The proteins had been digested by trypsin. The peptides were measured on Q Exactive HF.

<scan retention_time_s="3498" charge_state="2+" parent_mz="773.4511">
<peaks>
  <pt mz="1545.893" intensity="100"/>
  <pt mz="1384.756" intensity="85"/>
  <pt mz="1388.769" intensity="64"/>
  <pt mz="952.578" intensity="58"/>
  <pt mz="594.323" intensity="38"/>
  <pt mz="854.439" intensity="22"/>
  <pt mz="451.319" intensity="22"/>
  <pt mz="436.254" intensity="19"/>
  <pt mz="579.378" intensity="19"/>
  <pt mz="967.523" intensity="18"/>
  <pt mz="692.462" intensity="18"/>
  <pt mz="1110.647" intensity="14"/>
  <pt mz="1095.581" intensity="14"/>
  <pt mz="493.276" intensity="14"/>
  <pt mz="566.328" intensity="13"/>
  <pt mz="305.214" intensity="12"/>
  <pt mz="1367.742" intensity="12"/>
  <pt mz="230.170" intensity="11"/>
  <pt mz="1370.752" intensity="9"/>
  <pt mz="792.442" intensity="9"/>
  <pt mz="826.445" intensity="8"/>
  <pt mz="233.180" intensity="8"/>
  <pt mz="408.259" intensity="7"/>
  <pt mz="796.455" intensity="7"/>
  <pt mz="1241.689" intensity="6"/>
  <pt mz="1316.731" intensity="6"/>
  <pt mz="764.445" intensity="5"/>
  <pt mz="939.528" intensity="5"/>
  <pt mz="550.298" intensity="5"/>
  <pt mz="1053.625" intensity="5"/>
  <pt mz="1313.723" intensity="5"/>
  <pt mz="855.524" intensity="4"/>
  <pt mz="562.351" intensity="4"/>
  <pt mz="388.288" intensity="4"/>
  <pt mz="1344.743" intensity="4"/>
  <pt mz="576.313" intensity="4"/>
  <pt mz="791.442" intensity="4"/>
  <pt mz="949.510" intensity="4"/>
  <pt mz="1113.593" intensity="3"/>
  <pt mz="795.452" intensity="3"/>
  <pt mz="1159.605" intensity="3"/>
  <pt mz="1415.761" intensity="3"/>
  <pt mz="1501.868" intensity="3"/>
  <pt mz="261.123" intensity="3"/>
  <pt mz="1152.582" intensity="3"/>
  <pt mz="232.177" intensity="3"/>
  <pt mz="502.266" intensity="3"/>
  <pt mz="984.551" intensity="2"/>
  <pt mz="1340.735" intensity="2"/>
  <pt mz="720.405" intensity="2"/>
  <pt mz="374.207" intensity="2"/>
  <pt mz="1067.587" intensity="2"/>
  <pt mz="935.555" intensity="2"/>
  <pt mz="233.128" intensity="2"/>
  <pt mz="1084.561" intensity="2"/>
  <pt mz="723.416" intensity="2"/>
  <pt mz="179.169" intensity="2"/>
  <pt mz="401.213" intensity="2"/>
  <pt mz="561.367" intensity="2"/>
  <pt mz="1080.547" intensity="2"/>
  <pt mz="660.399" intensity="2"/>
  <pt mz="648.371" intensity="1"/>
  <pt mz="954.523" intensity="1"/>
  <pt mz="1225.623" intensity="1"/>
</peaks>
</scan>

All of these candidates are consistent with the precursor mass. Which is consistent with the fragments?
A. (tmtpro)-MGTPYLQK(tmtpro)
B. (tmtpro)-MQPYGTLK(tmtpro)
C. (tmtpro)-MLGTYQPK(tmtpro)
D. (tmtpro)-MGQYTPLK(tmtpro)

A, sequence (tmtpro)-MGTPYLQK(tmtpro).

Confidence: 0.99
Annotated peaks: int. PY-CO at 233.128 | int. PY at 261.123 | whole tag at 305.214 | int. PYL at 374.207 | a1 at 408.259 | b1 at 436.254 | y1 at 451.319 | b2 at 493.276 | int. PYLQ at 502.266 | y2-H2O at 561.367 | y2-NH3 at 562.351 | a3 at 566.328 | b3-H2O at 576.313 | y2 at 579.378 | b3 at 594.323 | y3 at 692.462 | prec-H2O++ at 764.445 | a5 at 826.445 | b5 at 854.439 | y4 at 855.524 | y5-NH3 at 935.555 | a6 at 939.528 | b6-H2O at 949.510 | y5 at 952.578 | b6 at 967.523 | y6 at 1053.625 | a7 at 1067.587 | b7 at 1095.581 | y7 at 1110.647 | prec at 1545.893